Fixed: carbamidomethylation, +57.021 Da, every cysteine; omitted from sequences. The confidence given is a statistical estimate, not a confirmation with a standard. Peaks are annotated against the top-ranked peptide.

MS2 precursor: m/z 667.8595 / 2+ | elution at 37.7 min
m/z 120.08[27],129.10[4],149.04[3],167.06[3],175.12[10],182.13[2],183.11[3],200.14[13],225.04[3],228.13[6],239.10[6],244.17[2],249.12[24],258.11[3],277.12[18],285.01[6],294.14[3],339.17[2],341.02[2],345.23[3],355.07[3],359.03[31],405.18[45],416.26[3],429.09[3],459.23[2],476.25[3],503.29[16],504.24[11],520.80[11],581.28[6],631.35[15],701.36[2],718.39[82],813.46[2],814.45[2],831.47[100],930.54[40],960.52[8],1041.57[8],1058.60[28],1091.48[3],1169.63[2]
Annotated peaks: 175.12 y1 +R; 345.23 y3 +AV; 416.26 y4 +A; 503.29 y5 +S; 631.35 y6 +Q; 718.39 y7 +S; 831.47 y8 +I; 930.54 y9 +V; 1058.60 y10 +Q; 277.12 b2 +FE; 405.18 b3 +Q; 701.36 y7-NH3; 813.46 y8-H2O; 814.45 y8-NH3; 1041.57 y10-NH3; 520.80 y10-H2O 2+; 1169.63 y11-H2O; 249.12 a2; 200.14 internal-QV-CO; 228.13 internal-QV; 258.11 internal-EQ; 120.08 immonium F
Proposed sequence: FEQVISQSAAVR
Est. probability: 99%
Mods: none; Calculated mass: 1333.6990 Da; Precursor mass error: +4.1 ppm; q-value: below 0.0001; Taxon: Brucella abortus; Precursor neutral mass: 1333.704 Da; Residues whose order the peaks leave open: F1-E2, A10-V11

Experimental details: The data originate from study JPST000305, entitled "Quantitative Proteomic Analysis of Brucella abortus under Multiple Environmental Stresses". Organism of origin: Brucella abortus. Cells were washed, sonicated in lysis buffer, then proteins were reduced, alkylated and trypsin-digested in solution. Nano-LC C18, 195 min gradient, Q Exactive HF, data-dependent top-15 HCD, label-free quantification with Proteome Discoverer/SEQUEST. Recorded for this sample: strain: 104-M; material: cells. For digestion, trypsin was used.